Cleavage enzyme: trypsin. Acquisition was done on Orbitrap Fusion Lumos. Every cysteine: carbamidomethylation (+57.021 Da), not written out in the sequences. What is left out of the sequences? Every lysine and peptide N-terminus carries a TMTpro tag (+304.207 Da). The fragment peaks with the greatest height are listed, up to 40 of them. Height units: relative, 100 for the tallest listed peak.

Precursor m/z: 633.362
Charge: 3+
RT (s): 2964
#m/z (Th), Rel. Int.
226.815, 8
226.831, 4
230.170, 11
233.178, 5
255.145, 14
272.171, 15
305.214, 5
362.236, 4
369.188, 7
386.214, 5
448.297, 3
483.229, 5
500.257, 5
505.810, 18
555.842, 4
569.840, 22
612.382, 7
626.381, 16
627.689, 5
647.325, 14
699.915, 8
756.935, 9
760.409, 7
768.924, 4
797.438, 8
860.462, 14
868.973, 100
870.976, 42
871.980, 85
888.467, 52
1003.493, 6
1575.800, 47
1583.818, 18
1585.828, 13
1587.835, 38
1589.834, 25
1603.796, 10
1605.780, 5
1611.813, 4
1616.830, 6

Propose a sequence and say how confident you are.
  GTKDQIFNNPR (confident, 99%)

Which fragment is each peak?
y2 at 272.171, y3 at 386.214, y4 at 500.257, y5 at 647.325, y6 at 760.409, y7 at 888.467, y8 at 1003.493, y10(2+) at 768.924, b1 at 362.236, b3(2+) at 448.297, b4(2+) at 505.810, b5(2+) at 569.840, b6(2+) at 626.381, b7(2+) at 699.915, b8(2+) at 756.935, y2-NH3 at 255.145, y3-NH3 at 369.188, y4-NH3 at 483.229, prec-NH3(3+) at 627.689, cleaved tag at 305.214

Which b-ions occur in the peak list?
b1, b3, b4, b5, b6, b7 and b8.

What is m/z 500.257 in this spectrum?
Assignment for m/z 500.257: y4, i.e. the last 4 residues (NNPR), charge 1+.

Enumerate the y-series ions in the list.
y2, y3, y4, y5, y6, y7, y8 and y10.

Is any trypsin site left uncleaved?
1 left uncut: after K3.